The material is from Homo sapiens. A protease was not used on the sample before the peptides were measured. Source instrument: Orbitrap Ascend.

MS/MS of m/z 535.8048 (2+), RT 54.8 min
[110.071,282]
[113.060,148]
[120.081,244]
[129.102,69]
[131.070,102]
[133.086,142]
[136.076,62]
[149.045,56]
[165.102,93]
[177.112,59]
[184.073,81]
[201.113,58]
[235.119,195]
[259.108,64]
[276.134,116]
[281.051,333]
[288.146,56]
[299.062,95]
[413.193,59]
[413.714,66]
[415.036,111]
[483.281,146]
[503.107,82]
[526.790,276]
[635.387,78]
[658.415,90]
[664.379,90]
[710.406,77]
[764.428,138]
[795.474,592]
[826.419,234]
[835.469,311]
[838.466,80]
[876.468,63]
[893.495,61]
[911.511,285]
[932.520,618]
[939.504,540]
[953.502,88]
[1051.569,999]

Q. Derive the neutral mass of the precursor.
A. 1069.595 Da, from (m/z − 1.00728) × 2.

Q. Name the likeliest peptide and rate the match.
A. FQHGKVEII
P(correct): 99%

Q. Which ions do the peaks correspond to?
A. y6 (658.415) | y7 (795.474) | b2 (276.134) | b3 (413.193) | b7 (826.419) | b7(2+) (413.714) | b8 (939.504) | b2-NH3 (259.108) | a8 (911.511) | H immonium (110.071) | F immonium (120.081)

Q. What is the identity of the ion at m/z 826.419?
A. The peak at m/z 826.419 comes from b7, that is, the first 7 residues (FQHGKVE), charge 1+.